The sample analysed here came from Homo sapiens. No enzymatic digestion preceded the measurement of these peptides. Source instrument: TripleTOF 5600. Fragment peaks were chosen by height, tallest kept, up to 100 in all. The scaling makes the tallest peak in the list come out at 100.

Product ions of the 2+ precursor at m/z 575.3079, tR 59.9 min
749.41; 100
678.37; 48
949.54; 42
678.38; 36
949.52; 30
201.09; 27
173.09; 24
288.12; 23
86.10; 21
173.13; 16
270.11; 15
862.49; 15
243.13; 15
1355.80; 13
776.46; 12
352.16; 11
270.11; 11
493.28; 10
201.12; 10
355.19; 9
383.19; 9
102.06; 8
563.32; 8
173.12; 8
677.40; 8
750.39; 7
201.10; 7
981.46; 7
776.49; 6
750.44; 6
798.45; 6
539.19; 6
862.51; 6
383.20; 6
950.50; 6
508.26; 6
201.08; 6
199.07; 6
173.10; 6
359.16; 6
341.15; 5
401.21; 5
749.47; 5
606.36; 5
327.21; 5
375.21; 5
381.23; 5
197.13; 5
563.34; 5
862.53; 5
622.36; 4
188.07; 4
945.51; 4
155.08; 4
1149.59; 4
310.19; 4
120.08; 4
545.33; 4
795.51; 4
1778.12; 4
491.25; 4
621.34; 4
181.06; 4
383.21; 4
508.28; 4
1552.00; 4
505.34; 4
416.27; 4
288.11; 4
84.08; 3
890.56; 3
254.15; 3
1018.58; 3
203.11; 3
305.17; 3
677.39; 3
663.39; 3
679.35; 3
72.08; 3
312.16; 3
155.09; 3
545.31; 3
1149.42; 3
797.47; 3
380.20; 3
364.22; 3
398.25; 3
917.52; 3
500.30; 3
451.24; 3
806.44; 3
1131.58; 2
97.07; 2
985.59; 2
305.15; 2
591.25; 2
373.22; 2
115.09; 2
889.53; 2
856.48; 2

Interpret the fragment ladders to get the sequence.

A neutral mass of 1148.601 Da follows from the precursor at m/z 575.3079 with charge 2+.

y series, C-terminal end first, starting from the mass of water plus a proton (19.018):
y2 352.16: +333.14 = tentatively F + W, order unknown
y3 508.26: +156.10 = R
y4 621.34: +113.08 = L/I
y5 678.37: +57.03 = G
y6 749.41: +71.04 = A
y7 862.49: +113.08 = L/I
y8 949.52: +87.03 = S
Interval from the last y ion to the full peptide (MH+): 200.09 = tentatively A + E, order unknown

b series (read from the N-terminus; start 1.007, a proton):
b2 201.09: +200.08 = tentatively A + E, order unknown
b3 288.12: +87.03 = S
b4 401.21: +113.09 = L/I
b? 798.45: +397.24 = a gap, left open
b? 945.51: +147.06 = F
How far from the last b ion to MH+ minus water? 186.09 = W

These steps get as far as [gap 200.08]SLAGLRFW, leaving the gaps open. L is written for L/I.

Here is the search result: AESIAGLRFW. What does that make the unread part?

The gap of 200.08 is AE, calculated 200.080.
The peptide's calculated mass is 1148.598 Da.

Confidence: 99%
Fragment matches: 352.16 = y2, 508.26 = y3, 621.34 = y4, 678.37 = y5, 749.41 = y6, 375.21 = y6 2+, 862.49 = y7, 949.52 = y8, 201.09 = b2, 288.12 = b3, 401.21 = b4, 798.45 = b8, 945.51 = b9, 491.25 = y3-NH3, 270.11 = b3-H2O, 383.19 = b4-H2O, 173.09 = a2, 917.52 = a9, 201.12 = internal SI, 86.10 = imm. L/I, 102.06 = imm. E, 120.08 = imm. F